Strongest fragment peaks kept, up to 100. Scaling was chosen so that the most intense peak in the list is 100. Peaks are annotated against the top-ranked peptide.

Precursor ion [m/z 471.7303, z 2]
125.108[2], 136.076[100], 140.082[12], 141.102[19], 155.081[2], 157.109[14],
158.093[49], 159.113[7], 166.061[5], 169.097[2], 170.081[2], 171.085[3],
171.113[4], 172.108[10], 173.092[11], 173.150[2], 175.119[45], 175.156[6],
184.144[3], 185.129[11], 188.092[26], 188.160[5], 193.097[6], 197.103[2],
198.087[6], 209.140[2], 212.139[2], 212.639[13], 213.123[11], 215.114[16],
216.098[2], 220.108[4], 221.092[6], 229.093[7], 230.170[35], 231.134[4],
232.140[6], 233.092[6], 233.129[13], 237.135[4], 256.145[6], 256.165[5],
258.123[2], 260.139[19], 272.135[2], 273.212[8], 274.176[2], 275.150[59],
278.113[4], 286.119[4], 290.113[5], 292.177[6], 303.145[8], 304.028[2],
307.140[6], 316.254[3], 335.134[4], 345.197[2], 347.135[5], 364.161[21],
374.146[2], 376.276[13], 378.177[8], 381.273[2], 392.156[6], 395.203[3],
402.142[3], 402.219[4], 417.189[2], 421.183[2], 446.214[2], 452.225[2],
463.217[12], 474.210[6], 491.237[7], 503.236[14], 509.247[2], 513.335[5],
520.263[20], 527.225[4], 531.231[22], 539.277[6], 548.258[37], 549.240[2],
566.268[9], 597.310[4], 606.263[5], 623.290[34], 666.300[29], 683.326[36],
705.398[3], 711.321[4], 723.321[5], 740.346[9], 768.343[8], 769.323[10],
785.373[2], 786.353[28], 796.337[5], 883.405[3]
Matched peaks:
m/z 175.119: y1 +R
m/z 232.140: y2 +G
m/z 395.203: y3 +Y
m/z 452.225: y4 +G
m/z 509.247: y5 +G
m/z 566.268: y6 +G
m/z 623.290: y7 +G
m/z 786.353: y8 +Y
m/z 491.237: b5
m/z 548.258: b6 +G
m/z 711.321: b7 +Y
m/z 768.343: b8 +G
m/z 157.109: y1-H2O
m/z 158.093: y1-NH3
m/z 215.114: y2-NH3
m/z 378.177: y3-NH3
m/z 549.240: y6-NH3
m/z 606.263: y7-NH3
m/z 769.323: y8-NH3
m/z 303.145: b2-NH3
m/z 417.189: b4-NH3
m/z 474.210: b5-NH3
m/z 531.231: b6-NH3
m/z 292.177: a2
m/z 520.263: a6
m/z 683.326: a7
m/z 740.346: a8
m/z 463.217: parent-NH3++
m/z 193.097: internal YG-CO
m/z 221.092: internal YG
m/z 229.093: internal GGGG
m/z 278.113: internal YGG
m/z 335.134: internal YGGG
m/z 136.076: immonium Y
Candidates, best first: {"RYGGGGYGR": 0.99}
Modifications: none; Chemical formula: C40H59N15O12; Calculated mass: 941.4468 Da; Error: -0.8 ppm; Backbone bonds with an ion: 8 of 8; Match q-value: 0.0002; Protein's organism: Mus musculus; Precursor neutral mass: 941.446 Da; Order not shown by the fragments: none

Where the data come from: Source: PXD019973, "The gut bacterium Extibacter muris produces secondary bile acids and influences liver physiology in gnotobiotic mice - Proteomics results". Organism: Mus musculus. Conditions of this sample: material: liver. The digest was prepared with trypsin. The mass spectrometer used for acquisition was Q Exactive HF.